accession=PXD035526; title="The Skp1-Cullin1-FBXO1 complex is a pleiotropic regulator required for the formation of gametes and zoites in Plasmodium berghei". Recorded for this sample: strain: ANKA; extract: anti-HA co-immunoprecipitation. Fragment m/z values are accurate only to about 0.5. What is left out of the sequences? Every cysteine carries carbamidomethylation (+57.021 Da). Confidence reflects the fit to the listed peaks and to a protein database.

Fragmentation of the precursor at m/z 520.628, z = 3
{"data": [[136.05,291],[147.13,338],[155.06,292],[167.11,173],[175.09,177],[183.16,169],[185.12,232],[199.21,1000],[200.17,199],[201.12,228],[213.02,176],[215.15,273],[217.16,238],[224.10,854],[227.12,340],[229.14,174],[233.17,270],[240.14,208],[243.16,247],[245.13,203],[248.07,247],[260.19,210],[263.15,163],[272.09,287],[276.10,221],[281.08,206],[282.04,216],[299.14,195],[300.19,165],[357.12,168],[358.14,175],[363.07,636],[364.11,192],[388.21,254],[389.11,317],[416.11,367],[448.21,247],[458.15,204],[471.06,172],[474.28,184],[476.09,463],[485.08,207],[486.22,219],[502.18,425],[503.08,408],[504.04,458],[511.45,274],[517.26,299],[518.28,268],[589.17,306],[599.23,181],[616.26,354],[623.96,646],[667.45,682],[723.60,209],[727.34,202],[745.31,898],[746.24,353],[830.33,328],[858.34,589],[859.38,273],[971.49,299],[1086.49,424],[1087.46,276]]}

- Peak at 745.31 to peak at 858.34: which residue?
  Difference 113.03, in line with leucine or isoleucine (L/I) (residue mass 113.08).

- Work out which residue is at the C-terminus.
  Lysine, written K.

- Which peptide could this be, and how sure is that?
    ILSCDLIEVEKIK, firm, 99%

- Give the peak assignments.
  147.13 is y1, 260.19 is y2, 388.21 is y3, 517.26 is y4, 616.26 is y5, 745.31 is y6, 858.34 is y7, 971.49 is y8, 486.22 is y8²⁺, 1086.49 is y9, 363.07 is y9³⁺, 623.96 is y10²⁺, 416.11 is y10³⁺, 667.45 is y11²⁺, 227.12 is b2, 474.28 is b4, 589.17 is b5, 599.23 is y5-NH3, 727.34 is y6-H2O, 199.21 is a2, 746.24 is y6 iso1, 859.38 is y7 iso1, 1087.46 is y9 iso1